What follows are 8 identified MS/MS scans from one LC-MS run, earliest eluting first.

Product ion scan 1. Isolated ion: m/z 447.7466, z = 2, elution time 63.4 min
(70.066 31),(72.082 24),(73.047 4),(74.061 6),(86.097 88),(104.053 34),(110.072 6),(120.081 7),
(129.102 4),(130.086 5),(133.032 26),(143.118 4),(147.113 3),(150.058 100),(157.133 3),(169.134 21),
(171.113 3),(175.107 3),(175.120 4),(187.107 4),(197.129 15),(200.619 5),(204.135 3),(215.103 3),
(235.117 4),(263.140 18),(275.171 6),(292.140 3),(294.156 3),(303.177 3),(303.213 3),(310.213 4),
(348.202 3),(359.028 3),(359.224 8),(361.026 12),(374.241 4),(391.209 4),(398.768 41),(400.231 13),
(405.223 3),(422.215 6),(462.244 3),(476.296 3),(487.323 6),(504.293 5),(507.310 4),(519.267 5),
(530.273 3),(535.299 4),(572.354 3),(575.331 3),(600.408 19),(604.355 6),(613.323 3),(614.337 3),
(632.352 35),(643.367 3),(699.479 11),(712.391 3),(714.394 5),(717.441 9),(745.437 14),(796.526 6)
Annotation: {"imm. P": 70.07, "imm. V": 72.08, "imm. L/I": 86.10, "imm. M": 104.05, "imm. H": 110.07, "int. VA-CO": 143.12, "y(1)": 150.06, "int. VA": 171.11, "int. PH": 235.12, "y(2)": 263.14, "int. PHG": 292.14, "int. HGV": 294.16, "b(3)": 348.20, "int. PHGV": 391.21, "b(4)": 405.22, "int. PHGVA": 462.24, "a(5)": 476.30, "b(5)": 504.29, "int. PHGVAG": 519.27, "b(6)": 575.33, "a(7)": 604.36, "b(7)-H2O": 614.34, "b(7)": 632.35, "a(8)": 717.44, "b(8)": 745.44}
Assignment: LPHGVAGLM - near certain
Modifications: none
Error: -0.7 ppm
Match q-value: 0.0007
Likely interfering peptide: VPVLLVAGK, charge 2, m/z 448.30; its peaks: y(1) 147.11, b(2) 197.13, y(2) 204.14, y(3) 275.17, y(4) 374.24, y(5) 487.32, y(6) 600.41, y(7) 699.48, y(8) 796.53

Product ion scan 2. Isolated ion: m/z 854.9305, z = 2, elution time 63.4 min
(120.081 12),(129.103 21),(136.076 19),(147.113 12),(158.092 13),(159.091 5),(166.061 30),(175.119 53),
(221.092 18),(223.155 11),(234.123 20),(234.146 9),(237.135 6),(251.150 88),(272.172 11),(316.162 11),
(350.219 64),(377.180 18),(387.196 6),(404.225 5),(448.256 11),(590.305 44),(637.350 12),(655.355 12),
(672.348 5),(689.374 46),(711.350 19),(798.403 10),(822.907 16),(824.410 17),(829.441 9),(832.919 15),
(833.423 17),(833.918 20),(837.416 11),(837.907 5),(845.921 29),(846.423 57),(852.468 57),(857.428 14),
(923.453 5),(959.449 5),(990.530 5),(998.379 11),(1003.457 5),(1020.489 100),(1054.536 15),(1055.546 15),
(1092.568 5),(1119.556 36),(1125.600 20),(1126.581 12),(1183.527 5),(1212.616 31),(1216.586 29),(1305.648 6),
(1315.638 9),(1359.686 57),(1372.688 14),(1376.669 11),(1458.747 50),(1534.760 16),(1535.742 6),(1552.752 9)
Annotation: {"imm. F": 120.08, "imm. Y": 136.08, "y(1)-NH3": 158.09, "imm. W": 159.09, "y(1)": 175.12, "b(2)": 221.09, "y(3)-NH3": 316.16, "b(4)": 377.18, "y(4)-NH3": 387.20, "y(4)": 404.23, "y(5)": 590.31, "b(7)-NH3": 672.35, "b(7)": 689.37, "precursor-H2O++": 845.92, "precursor-NH3++": 846.42, "b(10)": 990.53, "y(9)-NH3": 1003.46, "y(9)": 1020.49, "b(11)": 1119.56, "y(11)-NH3": 1216.59, "b(12)": 1305.65, "y(12)-NH3": 1315.64, "y(13)-NH3": 1372.69, "b(13)": 1376.67, "b(15)": 1534.76}
Assignment: YGVGVGRPGFEWAGTR - near certain
Modifications: none
Error: -1.0 ppm
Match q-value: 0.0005

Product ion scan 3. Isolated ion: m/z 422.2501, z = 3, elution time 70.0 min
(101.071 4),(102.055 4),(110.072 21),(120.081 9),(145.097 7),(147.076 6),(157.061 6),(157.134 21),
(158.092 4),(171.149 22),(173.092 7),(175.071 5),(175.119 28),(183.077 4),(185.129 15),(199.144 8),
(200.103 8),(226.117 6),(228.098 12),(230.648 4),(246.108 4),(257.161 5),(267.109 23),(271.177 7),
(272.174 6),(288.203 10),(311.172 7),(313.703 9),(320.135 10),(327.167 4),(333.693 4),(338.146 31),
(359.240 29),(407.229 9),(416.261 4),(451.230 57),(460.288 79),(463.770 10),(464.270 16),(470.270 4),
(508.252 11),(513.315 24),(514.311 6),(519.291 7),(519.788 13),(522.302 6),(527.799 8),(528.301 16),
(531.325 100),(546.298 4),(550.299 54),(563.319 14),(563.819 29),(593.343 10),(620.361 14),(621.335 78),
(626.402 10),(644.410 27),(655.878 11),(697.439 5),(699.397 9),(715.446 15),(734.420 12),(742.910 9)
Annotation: {"imm. E": 102.06, "imm. H": 110.07, "int. AT-CO": 145.10, "int. AI-CO": 157.13, "y(1)-NH3": 158.09, "int. AT": 173.09, "y(1)": 175.12, "int. AI": 185.13, "b(4)++": 226.12, "y(4)++": 230.65, "y(5)-H2O++": 257.16, "b(2)": 267.11, "y(2)-NH3": 271.18, "y(2)": 288.20, "b(6)++": 311.17, "y(6)-H2O++": 313.70, "b(3)-H2O": 320.14, "b(3)": 338.15, "y(3)": 359.24, "b(4)": 451.23, "y(4)": 460.29, "y(5)-H2O": 513.32, "a(5)": 522.30, "y(5)": 531.33, "b(5)": 550.30, "a(6)": 593.34, "b(6)": 621.34, "y(6)-H2O": 626.40, "y(6)": 644.41, "y(7)-H2O": 697.44, "y(7)": 715.45, "b(7)": 734.42}
Assignment: HEAIVALATALR - near certain
Modifications: none
Error: -1.1 ppm
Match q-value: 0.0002
Protein match: Chaperone protein HtpG (htpG, A0ABX6EJZ7)

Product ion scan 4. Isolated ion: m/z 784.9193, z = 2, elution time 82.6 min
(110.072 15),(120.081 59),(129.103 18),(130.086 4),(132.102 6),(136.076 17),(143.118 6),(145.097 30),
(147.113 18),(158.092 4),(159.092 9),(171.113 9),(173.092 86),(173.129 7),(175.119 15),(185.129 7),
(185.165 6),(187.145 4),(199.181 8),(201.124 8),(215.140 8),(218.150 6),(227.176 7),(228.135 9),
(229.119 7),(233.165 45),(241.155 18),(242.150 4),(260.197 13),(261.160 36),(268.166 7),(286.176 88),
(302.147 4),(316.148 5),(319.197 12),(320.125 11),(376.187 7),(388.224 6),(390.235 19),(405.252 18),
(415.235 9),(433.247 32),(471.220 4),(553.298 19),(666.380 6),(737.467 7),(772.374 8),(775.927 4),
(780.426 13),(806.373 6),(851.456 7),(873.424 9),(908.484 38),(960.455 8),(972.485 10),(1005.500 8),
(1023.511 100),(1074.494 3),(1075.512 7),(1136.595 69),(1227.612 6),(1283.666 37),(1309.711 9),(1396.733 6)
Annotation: {"imm. F": 120.08, "y(1)-H2O": 129.10, "y(1)-NH3": 130.09, "imm. Y": 136.08, "a(2)": 145.10, "y(1)": 147.11, "b(2)": 173.09, "int. AL": 185.13, "y(2)-NH3": 201.12, "y(2)": 218.15, "int. NL": 228.14, "int. ID": 229.12, "int. LF-CO": 233.17, "int. LF": 261.16, "b(3)-H2O": 268.17, "b(3)": 286.18, "y(3)": 319.20, "int. FID": 376.19, "y(4)": 390.24, "a(4)": 405.25, "b(4)-H2O": 415.24, "b(4)": 433.25, "y(5)": 553.30, "y(6)": 666.38, "y(7)": 780.43, "y(8)": 851.46, "y(9)": 908.48, "y(10)-H2O": 1005.50, "y(10)": 1023.51, "y(11)": 1136.60, "y(12)": 1283.67}
Assignment: TALFIDGANLYATAK - near certain
Modifications: none
Error: -0.4 ppm
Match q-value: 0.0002
Protein match: NYN domain-containing protein (EHO51_11545, A0A3G8M7P4)

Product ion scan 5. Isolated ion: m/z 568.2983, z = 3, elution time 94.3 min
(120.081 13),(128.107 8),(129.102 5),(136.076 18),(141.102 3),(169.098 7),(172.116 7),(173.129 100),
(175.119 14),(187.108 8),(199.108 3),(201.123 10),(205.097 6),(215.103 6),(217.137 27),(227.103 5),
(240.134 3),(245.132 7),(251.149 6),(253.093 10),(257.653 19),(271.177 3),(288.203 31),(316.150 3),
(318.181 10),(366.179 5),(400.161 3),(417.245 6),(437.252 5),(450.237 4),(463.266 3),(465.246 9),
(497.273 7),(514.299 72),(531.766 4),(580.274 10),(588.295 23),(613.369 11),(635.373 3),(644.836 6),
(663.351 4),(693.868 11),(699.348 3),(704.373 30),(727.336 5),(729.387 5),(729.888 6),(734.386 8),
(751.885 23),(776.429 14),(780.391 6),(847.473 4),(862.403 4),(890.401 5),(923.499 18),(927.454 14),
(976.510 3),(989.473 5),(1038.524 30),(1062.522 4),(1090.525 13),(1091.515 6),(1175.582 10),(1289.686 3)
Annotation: {"imm. F": 120.08, "imm. Y": 136.08, "a(2)": 173.13, "y(1)": 175.12, "int. DV-CO": 187.11, "int. PE-CO": 199.11, "b(2)": 201.12, "int. DV": 215.10, "int. PE": 227.10, "int. LH": 251.15, "int. HD": 253.09, "y(4)++": 257.65, "y(2)-NH3": 271.18, "y(2)": 288.20, "b(3)": 316.15, "int. LHD": 366.18, "int. HDF": 400.16, "y(3)": 417.25, "int. DVLH": 465.25, "y(4)-NH3": 497.27, "y(4)": 514.30, "y(9)++": 588.30, "y(5)": 613.37, "y(10)++": 644.84, "y(12)++": 751.89, "y(6)": 776.43, "b(7)": 780.39, "y(7)": 923.50, "b(8)": 927.45, "y(8)": 1038.52, "a(9)": 1062.52, "b(9)": 1090.53, "y(9)": 1175.58}
Assignment: SIDVLHDFYVPEIR - near certain
Modifications: none
Error: +0.3 ppm
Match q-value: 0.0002

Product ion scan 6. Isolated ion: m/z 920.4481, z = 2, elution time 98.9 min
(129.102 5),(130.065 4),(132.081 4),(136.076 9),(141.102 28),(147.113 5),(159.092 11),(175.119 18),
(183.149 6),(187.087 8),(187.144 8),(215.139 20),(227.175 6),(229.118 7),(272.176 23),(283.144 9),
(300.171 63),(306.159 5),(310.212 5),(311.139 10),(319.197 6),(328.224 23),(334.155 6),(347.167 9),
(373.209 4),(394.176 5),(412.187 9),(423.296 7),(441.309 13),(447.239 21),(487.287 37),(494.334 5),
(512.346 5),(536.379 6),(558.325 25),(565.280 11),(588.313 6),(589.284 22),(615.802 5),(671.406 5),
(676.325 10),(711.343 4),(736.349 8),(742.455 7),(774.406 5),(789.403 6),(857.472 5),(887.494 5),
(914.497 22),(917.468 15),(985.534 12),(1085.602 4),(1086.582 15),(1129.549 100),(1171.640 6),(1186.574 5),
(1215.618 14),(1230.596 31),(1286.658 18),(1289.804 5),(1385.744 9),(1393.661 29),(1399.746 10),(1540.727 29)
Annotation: {"imm. Y": 136.08, "imm. W": 159.09, "y(1)": 175.12, "a(2)": 272.18, "int. FY-CO": 283.14, "b(2)": 300.17, "int. WF-CO": 306.16, "int. FY": 311.14, "int. WF": 334.16, "y(3)": 347.17, "int. FYT-H2O": 394.18, "int. FYT": 412.19, "b(3)": 447.24, "y(10)++": 565.28, "y(11)++": 615.80, "y(6)": 676.33, "b(5)": 711.34, "y(7)": 789.40, "y(8)": 917.47, "y(10)": 1129.55, "y(11)": 1230.60, "y(12)": 1393.66, "y(13)": 1540.73}
Assignment: LWFYTPDQLSLEGDR - near certain
Modifications: none
Error: -1.2 ppm
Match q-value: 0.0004
Protein match: Glutathione synthetase (gshB, A0A3G8M283)
Likely interfering peptide: TILLLAETAGDAIAPATAK, charge 2, m/z 920.52; its peaks: y(1) 147.11, b(2) 215.14, y(3) 319.20, b(3) 328.22, b(4) 441.31, y(5) 487.29, y(6) 558.33, y(7) 671.41, y(9) 857.47, y(10) 914.50, y(11) 985.53, y(12) 1086.58, y(13) 1215.62, y(14) 1286.66, y(15) 1399.75

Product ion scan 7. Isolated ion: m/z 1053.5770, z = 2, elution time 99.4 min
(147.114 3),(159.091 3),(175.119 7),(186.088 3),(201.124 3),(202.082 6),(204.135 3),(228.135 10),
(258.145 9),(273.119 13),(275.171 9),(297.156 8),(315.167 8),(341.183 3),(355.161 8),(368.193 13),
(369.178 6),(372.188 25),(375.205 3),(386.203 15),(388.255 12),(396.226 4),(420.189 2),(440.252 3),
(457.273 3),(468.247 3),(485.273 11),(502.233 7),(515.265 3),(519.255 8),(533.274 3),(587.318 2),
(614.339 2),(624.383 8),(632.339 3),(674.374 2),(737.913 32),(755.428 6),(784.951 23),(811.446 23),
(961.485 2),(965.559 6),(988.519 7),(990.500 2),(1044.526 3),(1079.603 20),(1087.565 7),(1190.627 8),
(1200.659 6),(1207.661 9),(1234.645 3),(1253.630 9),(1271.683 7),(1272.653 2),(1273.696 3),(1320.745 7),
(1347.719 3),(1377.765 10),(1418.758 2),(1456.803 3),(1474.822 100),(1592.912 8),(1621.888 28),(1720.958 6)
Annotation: {"y(1)": 147.11, "int. QG": 186.09, "int. NS": 202.08, "y(2)": 204.14, "b(2)": 228.14, "y(3)-NH3": 258.15, "int. NSA": 273.12, "y(3)": 275.17, "b(3)-H2O": 297.16, "b(3)": 315.17, "b(4)-H2O": 368.19, "b(4)-NH3": 369.18, "int. NSAV": 372.19, "b(4)": 386.20, "y(4)": 388.26, "int. PGLQ": 396.23, "a(5)": 457.27, "b(5)-NH3": 468.25, "b(5)": 485.27, "y(6)": 624.38, "b(6)": 632.34, "y(15)++": 737.91, "y(7)": 755.43, "y(16)++": 811.45, "y(9)": 965.56, "y(20)-NH3++": 988.52, "y(11)": 1079.60, "y(12)-NH3": 1190.63, "y(12)": 1207.66, "y(13)": 1320.75, "y(14)": 1377.77, "y(15)": 1474.82, "y(16)": 1621.89, "y(17)": 1720.96}
Assignment: INSAVFPGLQGGPLMHVIAGK - near certain
Modifications: none
Error: -2.9 ppm
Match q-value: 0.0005
Protein match: Serine hydroxymethyltransferase (glyA, A0A3G8M4P7)

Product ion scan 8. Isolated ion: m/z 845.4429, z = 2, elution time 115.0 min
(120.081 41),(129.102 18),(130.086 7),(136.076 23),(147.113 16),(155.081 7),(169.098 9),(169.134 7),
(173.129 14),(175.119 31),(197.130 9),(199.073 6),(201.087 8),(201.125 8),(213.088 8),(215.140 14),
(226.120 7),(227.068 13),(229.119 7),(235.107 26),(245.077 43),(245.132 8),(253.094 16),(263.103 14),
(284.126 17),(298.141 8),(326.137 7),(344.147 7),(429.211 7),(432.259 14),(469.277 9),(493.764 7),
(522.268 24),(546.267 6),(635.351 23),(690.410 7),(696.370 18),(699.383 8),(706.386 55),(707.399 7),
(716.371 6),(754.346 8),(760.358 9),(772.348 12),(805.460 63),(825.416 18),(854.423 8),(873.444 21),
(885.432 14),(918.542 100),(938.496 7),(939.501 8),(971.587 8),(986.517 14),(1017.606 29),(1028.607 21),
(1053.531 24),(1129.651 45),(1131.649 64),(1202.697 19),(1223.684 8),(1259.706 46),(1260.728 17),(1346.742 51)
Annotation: {"imm. F": 120.08, "y(1)": 175.12, "int. AE": 201.09, "b(2)-H2O": 227.07, "b(2)": 245.08, "b(3)-H2O": 326.14, "b(3)": 344.15, "y(4)": 522.27, "y(5)": 635.35, "y(6)": 706.39, "b(8)-H2O": 754.35, "b(8)": 772.35, "y(7)": 805.46, "b(9)": 885.43, "y(8)": 918.54, "y(9)": 1017.61, "y(10)": 1131.65, "y(11)": 1202.70, "y(12)": 1259.71, "y(13)": 1346.74}
Assignment: EDVSGANVLVALFAER - near certain
Modifications: none
Error: -1.2 ppm
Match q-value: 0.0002

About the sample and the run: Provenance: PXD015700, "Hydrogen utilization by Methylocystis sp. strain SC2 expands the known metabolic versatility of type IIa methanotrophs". This one is from Methylocystis hydrogenophila. Recorded for this sample: strain: SC2; material: cells. The proteins had been digested by trypsin. These spectra were measured on Q Exactive.